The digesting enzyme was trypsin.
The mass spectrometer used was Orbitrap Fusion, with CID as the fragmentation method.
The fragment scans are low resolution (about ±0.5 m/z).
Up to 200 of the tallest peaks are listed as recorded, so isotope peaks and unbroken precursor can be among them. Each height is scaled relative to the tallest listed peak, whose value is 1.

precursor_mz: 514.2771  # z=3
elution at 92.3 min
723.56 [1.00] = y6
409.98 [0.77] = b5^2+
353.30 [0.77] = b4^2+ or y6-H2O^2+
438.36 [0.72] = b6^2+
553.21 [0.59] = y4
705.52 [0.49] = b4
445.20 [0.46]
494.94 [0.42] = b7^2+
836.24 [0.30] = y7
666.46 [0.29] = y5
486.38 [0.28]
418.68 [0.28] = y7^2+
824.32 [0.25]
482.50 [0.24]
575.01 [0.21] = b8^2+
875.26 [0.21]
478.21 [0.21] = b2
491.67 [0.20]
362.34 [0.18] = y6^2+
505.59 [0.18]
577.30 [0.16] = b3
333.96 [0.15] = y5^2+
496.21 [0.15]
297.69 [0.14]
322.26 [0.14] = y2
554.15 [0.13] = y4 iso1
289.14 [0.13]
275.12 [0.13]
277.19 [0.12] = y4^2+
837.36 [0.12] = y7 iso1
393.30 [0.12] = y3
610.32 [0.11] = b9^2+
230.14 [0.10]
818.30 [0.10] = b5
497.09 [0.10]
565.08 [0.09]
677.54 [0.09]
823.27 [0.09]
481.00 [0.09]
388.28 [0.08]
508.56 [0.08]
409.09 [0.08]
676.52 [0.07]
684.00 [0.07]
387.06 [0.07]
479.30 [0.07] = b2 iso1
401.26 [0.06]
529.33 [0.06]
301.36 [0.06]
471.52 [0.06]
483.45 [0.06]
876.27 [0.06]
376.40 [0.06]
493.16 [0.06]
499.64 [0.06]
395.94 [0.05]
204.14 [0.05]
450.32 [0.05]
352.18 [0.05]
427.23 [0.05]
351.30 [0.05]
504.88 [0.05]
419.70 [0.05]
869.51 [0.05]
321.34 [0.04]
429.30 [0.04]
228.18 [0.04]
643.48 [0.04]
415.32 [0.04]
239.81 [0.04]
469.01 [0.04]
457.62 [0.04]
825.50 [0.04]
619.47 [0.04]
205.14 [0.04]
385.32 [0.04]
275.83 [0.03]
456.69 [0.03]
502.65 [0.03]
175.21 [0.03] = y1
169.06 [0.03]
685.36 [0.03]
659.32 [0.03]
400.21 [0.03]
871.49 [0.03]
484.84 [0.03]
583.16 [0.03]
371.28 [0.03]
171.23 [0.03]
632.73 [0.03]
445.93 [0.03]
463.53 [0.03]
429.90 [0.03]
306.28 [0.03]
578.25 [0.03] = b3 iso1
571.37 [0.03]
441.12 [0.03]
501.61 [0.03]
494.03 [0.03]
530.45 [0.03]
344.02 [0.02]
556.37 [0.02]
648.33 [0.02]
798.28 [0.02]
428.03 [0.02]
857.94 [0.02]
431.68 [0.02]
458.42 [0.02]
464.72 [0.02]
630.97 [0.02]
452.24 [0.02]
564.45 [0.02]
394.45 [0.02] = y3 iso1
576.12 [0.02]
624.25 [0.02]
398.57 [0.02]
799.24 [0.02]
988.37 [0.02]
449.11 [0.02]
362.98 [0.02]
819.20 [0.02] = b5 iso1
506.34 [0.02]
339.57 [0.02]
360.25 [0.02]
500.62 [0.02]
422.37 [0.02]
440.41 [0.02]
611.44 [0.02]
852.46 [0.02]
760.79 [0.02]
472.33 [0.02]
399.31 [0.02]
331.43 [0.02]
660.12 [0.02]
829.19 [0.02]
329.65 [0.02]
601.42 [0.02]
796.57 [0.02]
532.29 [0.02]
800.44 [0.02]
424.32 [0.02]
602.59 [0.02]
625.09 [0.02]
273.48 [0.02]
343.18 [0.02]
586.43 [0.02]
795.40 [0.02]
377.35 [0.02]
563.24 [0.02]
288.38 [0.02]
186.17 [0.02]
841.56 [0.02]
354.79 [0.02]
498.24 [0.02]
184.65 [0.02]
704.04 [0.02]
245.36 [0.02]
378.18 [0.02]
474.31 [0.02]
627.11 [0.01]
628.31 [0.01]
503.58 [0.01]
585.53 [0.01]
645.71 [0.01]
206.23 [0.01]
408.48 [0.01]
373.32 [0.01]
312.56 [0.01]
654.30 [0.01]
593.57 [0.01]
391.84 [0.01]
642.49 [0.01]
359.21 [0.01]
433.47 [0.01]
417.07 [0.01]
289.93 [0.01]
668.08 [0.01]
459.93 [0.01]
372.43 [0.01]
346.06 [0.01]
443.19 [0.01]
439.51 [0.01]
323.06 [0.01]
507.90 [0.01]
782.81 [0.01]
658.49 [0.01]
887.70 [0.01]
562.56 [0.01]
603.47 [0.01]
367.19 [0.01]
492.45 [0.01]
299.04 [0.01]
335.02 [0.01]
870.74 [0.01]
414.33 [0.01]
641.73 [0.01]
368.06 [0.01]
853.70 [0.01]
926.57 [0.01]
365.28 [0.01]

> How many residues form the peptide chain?
It contains 11 residues.

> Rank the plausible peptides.
[+229.1629]-TM[+15.9949]VQLGIC[+57.0215]AFR
Confidence in the match: almost certain

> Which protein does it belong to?
Eukaryotic translation initiation factor 3 subunit C-like protein (EIF3CL, B5ME19), residues 613 to 623 (shared; other genes: 1).

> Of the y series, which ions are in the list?
y1, y2, y3, y4, y5, y6 and y7.

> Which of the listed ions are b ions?
b2, b3, b4, b5, b6, b7, b8 and b9.

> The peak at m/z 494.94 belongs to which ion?
m/z 494.94, ion b7^2+, the first 7 residues (TMVQLGI), charge 2+.